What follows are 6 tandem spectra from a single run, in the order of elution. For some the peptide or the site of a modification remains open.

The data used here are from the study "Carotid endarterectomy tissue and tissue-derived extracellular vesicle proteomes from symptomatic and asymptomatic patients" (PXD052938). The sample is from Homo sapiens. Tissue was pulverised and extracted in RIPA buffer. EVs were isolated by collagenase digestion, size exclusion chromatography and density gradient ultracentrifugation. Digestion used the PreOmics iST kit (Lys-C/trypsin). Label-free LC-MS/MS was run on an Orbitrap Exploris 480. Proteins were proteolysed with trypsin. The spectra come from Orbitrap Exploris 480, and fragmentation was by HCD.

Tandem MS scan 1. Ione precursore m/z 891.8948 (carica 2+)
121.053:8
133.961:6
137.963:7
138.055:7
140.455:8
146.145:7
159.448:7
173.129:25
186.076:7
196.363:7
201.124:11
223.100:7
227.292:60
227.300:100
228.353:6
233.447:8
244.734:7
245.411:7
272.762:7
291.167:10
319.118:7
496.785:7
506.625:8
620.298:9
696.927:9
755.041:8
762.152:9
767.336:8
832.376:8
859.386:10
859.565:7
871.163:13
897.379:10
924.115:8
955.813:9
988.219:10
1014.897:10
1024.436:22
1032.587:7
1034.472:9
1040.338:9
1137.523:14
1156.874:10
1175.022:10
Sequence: TVSDNELQEM(ox)SNQGSK
Confidence: 0.90
Not ruled out: none close
Modified residues: oxidation on M10; Elemental formula: C69H115N21O32S; Monoisotopic mass: 1781.7738 Da; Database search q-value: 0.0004
Interpreted peaks: 291.167: y3, 620.298: y6, 767.336: y7, 1024.436: y9, 1137.523: y10, 201.124: b2, 832.376: y8-CH4SO, 173.129: a2

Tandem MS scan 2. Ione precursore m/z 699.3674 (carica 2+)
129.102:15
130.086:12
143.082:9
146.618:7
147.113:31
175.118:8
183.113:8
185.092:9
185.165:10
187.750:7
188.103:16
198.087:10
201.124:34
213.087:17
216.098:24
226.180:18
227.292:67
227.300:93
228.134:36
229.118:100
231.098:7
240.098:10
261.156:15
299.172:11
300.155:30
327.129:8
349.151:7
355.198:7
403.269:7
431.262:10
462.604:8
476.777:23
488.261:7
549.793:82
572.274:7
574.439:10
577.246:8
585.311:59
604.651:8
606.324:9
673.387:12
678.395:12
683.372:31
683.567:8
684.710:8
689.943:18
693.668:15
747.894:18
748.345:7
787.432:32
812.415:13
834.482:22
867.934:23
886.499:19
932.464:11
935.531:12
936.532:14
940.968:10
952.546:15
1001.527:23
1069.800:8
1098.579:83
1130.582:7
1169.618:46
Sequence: VEAPDVNLEGLGGK
Confidence: 0.99
Not ruled out: none close
Modified residues: none; Elemental formula: C60H100N16O22; Monoisotopic mass: 1396.7198 Da; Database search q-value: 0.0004
Interpreted peaks: 147.113: y1, 261.156: y3, 431.262: y5, 673.387: y7, 787.432: y8, 886.499: y9, 1001.527: y10, 1098.579: y11, 549.793: y11++, 1169.618: y12, 585.311: y12++, 229.118: b2, 300.155: b3, 129.102: y1-H2O, 130.086: y1-NH3, 201.124: a2, 185.092: int PD-CO, 213.087: int PD, 228.134: int NL

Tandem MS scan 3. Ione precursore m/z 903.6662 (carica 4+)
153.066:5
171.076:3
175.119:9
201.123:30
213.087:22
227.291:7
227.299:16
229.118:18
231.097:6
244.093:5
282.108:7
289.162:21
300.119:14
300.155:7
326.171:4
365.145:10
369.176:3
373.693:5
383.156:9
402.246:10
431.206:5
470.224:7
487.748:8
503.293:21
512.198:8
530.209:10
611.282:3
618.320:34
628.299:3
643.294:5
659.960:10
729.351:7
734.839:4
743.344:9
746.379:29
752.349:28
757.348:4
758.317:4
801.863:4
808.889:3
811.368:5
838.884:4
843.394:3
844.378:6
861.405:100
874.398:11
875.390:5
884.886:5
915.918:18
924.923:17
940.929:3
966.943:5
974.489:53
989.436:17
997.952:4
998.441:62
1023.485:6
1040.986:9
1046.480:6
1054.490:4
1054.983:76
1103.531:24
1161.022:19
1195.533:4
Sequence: DIASTPHELYRN(deam)DYATM(ox)LPDSTEIDQDTINR
Confidence: 0.90
Not ruled out: none close
Modified residues: deamidation on N12 and oxidation on M17; Elemental formula: C152H235N41O59S; Monoisotopic mass: 3610.6370 Da
Interpreted peaks: 175.119: y1, 289.162: y2, 402.246: y3, 503.293: y4, 618.320: y5, 746.379: y6, 373.693: y6++, 861.405: y7, 431.206: y7++, 974.489: y8, 487.748: y8++, 1103.531: y9, 752.349: y13++, 808.889: y14++, 229.118: b2, 300.155: b3, 757.348: b13++, 838.884: b14++, 874.398: b15++, 924.923: b16++, 998.441: b17++, 1054.983: b18++, 1161.022: b20++, 729.351: y6-NH3, 843.394: y7-H2O, 844.378: y7-NH3, 743.344: y13-H2O++, 1040.986: y18-H2O++, 369.176: b4-H2O, 470.224: b5-H2O, 915.918: b16-H2O++, 989.436: b17-H2O++, 1195.533: b21-H2O++, 201.123: a2, 213.087: int PD, 231.097: int TE, 244.093: int DQ, 282.108: int PDS-H2O, 300.119: int PDS, 326.171: int LPD, 530.209: int PDSTE, 643.294: int PDSTEI

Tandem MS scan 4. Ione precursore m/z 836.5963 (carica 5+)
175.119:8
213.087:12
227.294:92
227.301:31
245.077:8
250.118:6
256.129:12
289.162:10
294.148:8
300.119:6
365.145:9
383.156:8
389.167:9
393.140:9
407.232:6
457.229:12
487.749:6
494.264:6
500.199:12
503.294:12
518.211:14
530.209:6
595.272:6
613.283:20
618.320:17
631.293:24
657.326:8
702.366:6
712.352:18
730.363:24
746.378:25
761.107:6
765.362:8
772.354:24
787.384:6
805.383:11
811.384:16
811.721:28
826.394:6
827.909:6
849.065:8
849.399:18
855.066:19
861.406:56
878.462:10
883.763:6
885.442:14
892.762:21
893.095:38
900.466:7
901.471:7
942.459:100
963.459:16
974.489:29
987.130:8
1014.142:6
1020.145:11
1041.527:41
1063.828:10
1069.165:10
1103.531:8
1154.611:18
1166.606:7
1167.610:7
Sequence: EQGLRDIASTPHELYRN(deam)DYATMLPDSTEIDQDTINR
Confidence: 0.50
Not ruled out: EQ(deam)GLRDIASTPHELYRNDYATMLPDSTEIDQDTINR (prob. 0.25); something unlisted (prob. 0.25)
The site of the modification is ambiguous.
Interpreted peaks, taking the likeliest candidate: 175.119: y1, 289.162: y2, 503.294: y4, 618.320: y5, 746.378: y6, 861.406: y7, 974.489: y8, 487.749: y8++, 1103.531: y9, 811.384: b21+++, 855.066: b22+++, 892.762: b23+++, 963.459: b25+++, 1069.165: b28+++, 300.119: int PDS, 530.209: int PDSTE, 811.721: b21+++ M+1, 893.095: b23+++ M+1

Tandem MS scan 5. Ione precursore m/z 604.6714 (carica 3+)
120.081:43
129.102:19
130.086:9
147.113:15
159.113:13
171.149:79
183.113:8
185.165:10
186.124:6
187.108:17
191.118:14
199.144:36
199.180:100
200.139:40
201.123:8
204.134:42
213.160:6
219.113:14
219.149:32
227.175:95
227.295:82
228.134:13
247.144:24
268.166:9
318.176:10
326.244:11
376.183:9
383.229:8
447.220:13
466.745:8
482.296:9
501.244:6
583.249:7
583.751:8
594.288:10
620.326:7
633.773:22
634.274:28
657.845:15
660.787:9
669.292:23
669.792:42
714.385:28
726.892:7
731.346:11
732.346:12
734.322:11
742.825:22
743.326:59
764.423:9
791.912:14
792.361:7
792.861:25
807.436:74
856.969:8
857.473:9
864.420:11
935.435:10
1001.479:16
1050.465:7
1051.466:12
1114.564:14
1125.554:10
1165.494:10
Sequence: VVSVLTVLHQDW(kyn)LNGK
Confidence: 0.85
Not ruled out: something unlisted (prob. 0.15)
Modified residues: oxidation to kynurenine on W12; Elemental formula: C82H134N22O24; Monoisotopic mass: 1810.9941 Da; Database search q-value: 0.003
Interpreted peaks: 147.113: y1, 204.134: y2, 318.176: y3, 864.420: y7, 1001.479: y8, 501.244: y8++, 1114.564: y9, 657.845: y11++, 714.385: y12++, 807.436: y14++, 856.969: y15++, 199.144: b2, 129.102: y1-H2O, 130.086: y1-NH3, 186.124: y2-H2O, 187.108: y2-NH3, 268.166: b3-H2O, 171.149: a2, 857.473: y15++ M+1

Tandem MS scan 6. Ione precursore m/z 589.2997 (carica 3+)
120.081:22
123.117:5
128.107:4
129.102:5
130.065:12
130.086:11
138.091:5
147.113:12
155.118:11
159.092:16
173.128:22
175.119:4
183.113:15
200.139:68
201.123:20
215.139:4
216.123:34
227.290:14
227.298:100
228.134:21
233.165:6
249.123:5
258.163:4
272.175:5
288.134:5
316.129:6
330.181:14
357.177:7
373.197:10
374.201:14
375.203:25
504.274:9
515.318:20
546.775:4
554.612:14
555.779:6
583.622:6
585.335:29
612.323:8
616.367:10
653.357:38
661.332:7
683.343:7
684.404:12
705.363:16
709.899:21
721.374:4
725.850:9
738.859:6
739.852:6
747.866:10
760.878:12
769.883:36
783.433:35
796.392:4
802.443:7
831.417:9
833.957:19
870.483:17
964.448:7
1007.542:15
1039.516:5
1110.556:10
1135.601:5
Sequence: none found